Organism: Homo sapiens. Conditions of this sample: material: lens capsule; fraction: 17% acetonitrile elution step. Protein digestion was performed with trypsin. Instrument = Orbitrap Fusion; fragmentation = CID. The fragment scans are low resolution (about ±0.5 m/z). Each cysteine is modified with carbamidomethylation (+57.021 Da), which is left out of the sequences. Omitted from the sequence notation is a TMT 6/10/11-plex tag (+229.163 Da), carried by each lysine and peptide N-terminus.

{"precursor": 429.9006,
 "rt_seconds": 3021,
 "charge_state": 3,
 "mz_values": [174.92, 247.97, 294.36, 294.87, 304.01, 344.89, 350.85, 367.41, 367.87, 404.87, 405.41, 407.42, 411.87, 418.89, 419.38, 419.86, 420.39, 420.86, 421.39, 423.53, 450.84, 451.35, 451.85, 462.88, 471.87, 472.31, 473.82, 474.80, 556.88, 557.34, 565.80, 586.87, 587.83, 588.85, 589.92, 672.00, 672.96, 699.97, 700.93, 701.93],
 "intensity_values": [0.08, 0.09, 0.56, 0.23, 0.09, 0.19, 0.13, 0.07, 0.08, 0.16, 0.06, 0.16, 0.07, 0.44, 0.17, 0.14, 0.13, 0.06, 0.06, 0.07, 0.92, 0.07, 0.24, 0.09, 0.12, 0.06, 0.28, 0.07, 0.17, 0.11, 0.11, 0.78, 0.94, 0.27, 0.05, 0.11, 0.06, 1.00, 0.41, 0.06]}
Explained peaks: 174.92 is y1 +R; 304.01 is y2 +E; 450.84 is y3 +F; 587.83 is y4 +H; 294.36 is y4++; 407.42 is y6++ +LL; 471.87 is y7++ +E; 344.89 is b1 +N(+0.98); 473.82 is b2 +E; 586.87 is b3 +L; 699.97 is b4 +L; 418.89 is b5++ +H; 556.88 is b7++ +FE; 462.88 is y7-H2O++; 350.85 is y5++ or b4++; 474.80 is b2 isotope; 588.85 is y4 isotope
Best candidate: N(+0.98)ELLHFER (confidence 99%)
Formula: C55[13C]4H91N14[15N]O17
Calculated monoisotopic mass: 1286.6822 Da
Mass error: -1.7 ppm
Intensity explained: 70%
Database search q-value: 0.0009
Source protein: Basement membrane-specific heparan sulfate proteoglycan core protein (HSPG2, P98160)
Residues: 3347-3354
Protein's organism: Homo sapiens